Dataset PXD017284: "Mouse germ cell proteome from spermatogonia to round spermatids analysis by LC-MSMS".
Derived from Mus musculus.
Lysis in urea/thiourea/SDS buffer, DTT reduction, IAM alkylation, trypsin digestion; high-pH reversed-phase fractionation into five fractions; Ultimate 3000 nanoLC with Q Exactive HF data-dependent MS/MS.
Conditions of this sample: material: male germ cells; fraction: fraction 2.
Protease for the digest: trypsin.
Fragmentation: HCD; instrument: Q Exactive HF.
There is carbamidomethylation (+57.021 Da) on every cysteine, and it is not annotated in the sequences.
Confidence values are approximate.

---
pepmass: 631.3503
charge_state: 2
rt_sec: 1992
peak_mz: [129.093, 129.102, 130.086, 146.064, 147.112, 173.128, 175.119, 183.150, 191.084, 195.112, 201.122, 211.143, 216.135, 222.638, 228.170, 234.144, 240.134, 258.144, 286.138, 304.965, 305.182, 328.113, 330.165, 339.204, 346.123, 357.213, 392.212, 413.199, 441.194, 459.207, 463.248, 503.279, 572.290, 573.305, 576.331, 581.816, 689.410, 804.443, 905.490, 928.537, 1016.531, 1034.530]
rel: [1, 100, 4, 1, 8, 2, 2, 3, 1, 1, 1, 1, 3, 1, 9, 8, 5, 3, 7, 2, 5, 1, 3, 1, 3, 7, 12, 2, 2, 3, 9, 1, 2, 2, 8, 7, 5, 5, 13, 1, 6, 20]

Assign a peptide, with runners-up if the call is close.
VKETDILASASK
How sure: almost certain, 99%

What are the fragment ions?
129.10 → y1-18
130.09 → y1-17
147.11 → y1
211.14 → b2-17
216.14 → y2-18
228.17 → b2
234.14 → y2
240.13 → int KE-18
258.14 → int KE
305.18 → y3
328.11 → int ETD-18
330.17 → int TDI
339.20 → b3-18
346.12 → int ETD
357.21 → b3
392.21 → y4
459.21 → int ETDI
463.25 → y5
573.31 → y11-17^2
576.33 → y6
581.82 → y11^2
689.41 → y7
804.44 → y8
905.49 → y9
1016.53 → y10-18
1034.53 → y10

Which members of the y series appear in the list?
y1, y2, y3, y4, y5, y6, y7, y8, y9, y10 and y11.